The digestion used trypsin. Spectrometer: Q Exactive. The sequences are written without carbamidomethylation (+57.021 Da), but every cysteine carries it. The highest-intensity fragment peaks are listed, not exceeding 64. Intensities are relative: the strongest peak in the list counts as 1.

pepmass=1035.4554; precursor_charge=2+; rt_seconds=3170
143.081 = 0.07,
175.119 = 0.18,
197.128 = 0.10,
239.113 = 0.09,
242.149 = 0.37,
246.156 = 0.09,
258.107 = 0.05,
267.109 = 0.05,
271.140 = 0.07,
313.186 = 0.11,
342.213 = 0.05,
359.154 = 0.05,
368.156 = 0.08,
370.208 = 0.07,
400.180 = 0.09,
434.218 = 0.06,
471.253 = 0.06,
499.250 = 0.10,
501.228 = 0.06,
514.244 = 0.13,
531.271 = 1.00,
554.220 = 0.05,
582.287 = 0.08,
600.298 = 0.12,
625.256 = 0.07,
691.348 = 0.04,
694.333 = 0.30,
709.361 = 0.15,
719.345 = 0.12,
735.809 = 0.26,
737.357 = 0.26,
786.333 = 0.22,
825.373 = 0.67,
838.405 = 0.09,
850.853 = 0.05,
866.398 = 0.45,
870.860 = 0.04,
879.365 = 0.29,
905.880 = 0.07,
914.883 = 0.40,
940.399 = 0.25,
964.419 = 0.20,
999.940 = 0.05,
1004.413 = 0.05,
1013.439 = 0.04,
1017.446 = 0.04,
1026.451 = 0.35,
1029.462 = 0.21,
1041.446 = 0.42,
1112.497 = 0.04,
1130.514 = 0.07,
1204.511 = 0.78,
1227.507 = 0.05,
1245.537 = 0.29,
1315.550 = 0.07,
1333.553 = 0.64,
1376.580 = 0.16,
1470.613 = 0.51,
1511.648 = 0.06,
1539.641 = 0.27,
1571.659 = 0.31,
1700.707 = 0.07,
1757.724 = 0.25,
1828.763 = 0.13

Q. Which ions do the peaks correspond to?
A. {"y1": 175.12, "y2": 246.16, "y4": 434.22, "y5": 531.27, "y6": 694.33, "y7": 825.37, "y8": 940.40, "y9": 1041.45, "y10": 1204.51, "y11": 1333.55, "y12": 1470.61, "y12(2+)": 735.81, "y13": 1571.66, "y13(2+)": 786.33, "y14": 1700.71, "y14(2+)": 850.85, "y15": 1757.72, "y15(2+)": 879.37, "y16": 1828.76, "y16(2+)": 914.88, "y17(2+)": 964.42, "y18(2+)": 999.94, "b2": 143.08, "b3": 242.15, "b4": 313.19, "b5": 370.21, "b6": 499.25, "b7": 600.30, "b8": 737.36, "b9": 866.40, "b10": 1029.46, "b11": 1130.51, "b12": 1245.54, "b13": 1376.58, "b14": 1539.64, "y5-17": 514.24, "y11-18": 1315.55, "y15-17(2+)": 870.86, "y16-18(2+)": 905.88, "b7-18": 582.29, "b8-18": 719.35, "b11-18": 1112.50, "a5": 342.21, "a6": 471.25, "a8": 709.36, "a9": 838.41, "a14": 1511.65, "p-18(2+)": 1026.45, "int TH": 239.11, "int AGE": 258.11, "int HE": 267.11, "int AGET": 359.15, "int ETH": 368.16}

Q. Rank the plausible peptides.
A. AAVAGETHEYTDMYPGMAR
Estimated probability: 0.99
Alternative assignments: n/a